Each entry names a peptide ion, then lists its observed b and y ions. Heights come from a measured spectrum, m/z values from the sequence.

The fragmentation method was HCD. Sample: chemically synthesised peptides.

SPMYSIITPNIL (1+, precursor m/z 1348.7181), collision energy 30
[185.092,10%] [b2]
[316.133,34%] [b3]
[456.282,82%] [y4]
[479.196,100%] [b4]
[557.329,43%] [y5]
[566.228,76%] [b5]
[679.312,76%] [b6]
[792.396,47%] [b7]
[893.444,35%] [b8]

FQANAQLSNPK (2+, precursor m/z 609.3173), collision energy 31
[147.113,20%] [y1]
[244.166,19%] [y2]
[276.134,68%] [b2]
[347.171,13%] [b3]
[358.208,9%] [y3]
[445.241,18%] [y4]
[532.251,3%] [b5]
[535.783,4%] [y10²⁺]
[558.325,19%] [y5]
[686.383,20%] [y6]
[757.420,18%] [y7]
[871.463,33%] [y8]
[942.500,100%] [y9]
[1070.559,5%] [y10]

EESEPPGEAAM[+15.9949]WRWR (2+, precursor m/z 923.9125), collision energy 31
[175.119,15%] [y1]
[259.092,5%] [b2]
[346.124,4%] [b3]
[361.198,6%] [y2]
[475.167,3%] [b4]
[496.748,5%] [y7²⁺]
[517.299,3%] [y3]
[686.833,100%] [y11²⁺]
[703.379,4%] [y4]
[751.354,4%] [y12²⁺]
[794.870,17%] [y13²⁺]
[855.337,3%] [b8]
[859.391,6%] [y14²⁺]
[992.488,4%] [y7]
[997.411,3%] [b10]
[1275.605,4%] [y10]
[1372.658,4%] [y11]